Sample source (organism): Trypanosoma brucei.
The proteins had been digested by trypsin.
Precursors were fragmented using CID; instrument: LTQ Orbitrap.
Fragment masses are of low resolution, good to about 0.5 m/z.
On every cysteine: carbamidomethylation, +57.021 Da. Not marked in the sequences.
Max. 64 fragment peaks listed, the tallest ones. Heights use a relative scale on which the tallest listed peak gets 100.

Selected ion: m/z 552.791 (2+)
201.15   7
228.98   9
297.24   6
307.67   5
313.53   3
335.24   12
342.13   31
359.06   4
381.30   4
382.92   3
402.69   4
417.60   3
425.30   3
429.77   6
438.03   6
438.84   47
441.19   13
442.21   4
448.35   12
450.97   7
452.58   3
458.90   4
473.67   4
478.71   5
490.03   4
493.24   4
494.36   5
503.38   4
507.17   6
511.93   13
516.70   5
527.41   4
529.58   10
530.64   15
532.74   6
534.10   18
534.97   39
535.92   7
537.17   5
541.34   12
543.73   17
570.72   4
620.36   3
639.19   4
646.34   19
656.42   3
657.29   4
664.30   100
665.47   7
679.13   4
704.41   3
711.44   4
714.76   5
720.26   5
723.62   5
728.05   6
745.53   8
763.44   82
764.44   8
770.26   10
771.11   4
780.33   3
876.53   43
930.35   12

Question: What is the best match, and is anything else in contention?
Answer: DLLVDTLCR
Conf.: 99%

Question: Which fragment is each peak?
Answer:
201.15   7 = a2
228.98   9 = b2
297.24   6 = unassigned
307.67   5 = unassigned
313.53   3 = unassigned
335.24   12 = y2
342.13   31 = b3
359.06   4 = unassigned
381.30   4 = unassigned
382.92   3 = unassigned
402.69   4 = unassigned
417.60   3 = unassigned
425.30   3 = unassigned
429.77   6 = unassigned
438.03   6 = unassigned
438.84   47 = y7++
441.19   13 = b4
442.21   4 = b4 M+1
448.35   12 = y3
450.97   7 = unassigned
452.58   3 = unassigned
458.90   4 = unassigned
473.67   4 = unassigned
478.71   5 = unassigned
490.03   4 = unassigned
493.24   4 = unassigned
494.36   5 = unassigned
503.38   4 = unassigned
507.17   6 = unassigned
511.93   13 = unassigned
516.70   5 = unassigned
527.41   4 = unassigned
529.58   10 = unassigned
530.64   15 = unassigned
532.74   6 = unassigned
534.10   18 = unassigned
534.97   39 = unassigned
535.92   7 = unassigned
537.17   5 = unassigned
541.34   12 = unassigned
543.73   17 = prec-H2O++
570.72   4 = unassigned
620.36   3 = unassigned
639.19   4 = unassigned
646.34   19 = y5-H2O
656.42   3 = unassigned
657.29   4 = b6
664.30   100 = y5
665.47   7 = y5 M+1
679.13   4 = unassigned
704.41   3 = unassigned
711.44   4 = unassigned
714.76   5 = unassigned
720.26   5 = unassigned
723.62   5 = unassigned
728.05   6 = unassigned
745.53   8 = unassigned
763.44   82 = y6
764.44   8 = y6 M+1
770.26   10 = b7
771.11   4 = b7 M+1
780.33   3 = unassigned
876.53   43 = y7
930.35   12 = b8

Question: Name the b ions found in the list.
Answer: b2, b3, b4, b6, b7 and b8.

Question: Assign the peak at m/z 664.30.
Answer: The signal at m/z 664.30 is annotated y5: the last 5 residues (DTLCR), charge 1+.